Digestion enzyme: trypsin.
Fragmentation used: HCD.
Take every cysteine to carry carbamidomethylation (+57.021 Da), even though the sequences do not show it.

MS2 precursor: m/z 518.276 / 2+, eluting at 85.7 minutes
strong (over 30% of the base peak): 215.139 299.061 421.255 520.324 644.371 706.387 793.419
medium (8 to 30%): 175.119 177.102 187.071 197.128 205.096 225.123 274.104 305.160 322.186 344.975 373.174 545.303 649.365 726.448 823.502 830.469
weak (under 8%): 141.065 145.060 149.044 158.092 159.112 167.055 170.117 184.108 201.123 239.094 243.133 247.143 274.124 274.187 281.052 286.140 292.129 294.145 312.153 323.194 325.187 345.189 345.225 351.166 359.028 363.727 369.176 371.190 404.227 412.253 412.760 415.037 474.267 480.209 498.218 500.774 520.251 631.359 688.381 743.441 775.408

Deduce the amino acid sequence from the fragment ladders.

A neutral mass of 1034.537 Da follows from the precursor at m/z 518.276 with charge 2+.

Beginning at water plus a proton (19.018), read the y ions from the C-terminus:
y1 175.119: +156.101 = R
y2 322.186: +147.067 = F
y3 421.255: +99.069 = V
y4 520.324: +99.069 = V
y5 649.365: +129.041 = E
y6 706.387: +57.022 = G
y7 793.419: +87.032 = S
End of the y ladder to MH+: 242.13 = a gap that fits E + L/I, or K + N (order open)

Reading, N- to C-terminus: <gap 242.13>SGEVVFR (unresolved stretches are given as masses).

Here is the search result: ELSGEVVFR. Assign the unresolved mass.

EL weighs 242.127, for the gap of 242.13.
The whole peptide comes to 1034.540 Da, against 1034.537 measured.

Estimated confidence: 0.99
Fragment ions: y1 +R at 175.119, y2 +F at 322.186, y3 +V at 421.255, y4 +V at 520.324, y5 +E at 649.365, y5 2+ at 325.187, y6 +G at 706.387, y7 +S at 793.419, b2 +EL at 243.133, y1-NH3 at 158.092, y2-NH3 at 305.160, y3-NH3 at 404.227, y5-H2O at 631.359, y6-H2O at 688.381, y7-H2O at 775.408, b2-H2O at 225.123, b3-H2O at 312.153, b4-H2O at 369.176, b5-H2O at 498.218, a2 at 215.139, SG internal at 145.060, GE internal at 187.071, LS internal at 201.123, VF internal at 247.143, SGE internal at 274.104, GEV internal at 286.140, SGEV internal at 373.174
Looks chimeric with: GFSVVAEAVR (2+, m/z 517.79): b2 at 205.096, y2 at 274.187, b3 at 292.129, y3 at 345.225, y4 at 474.267, y5 at 545.303, y6 at 644.371, y7 at 743.441, y8 at 830.469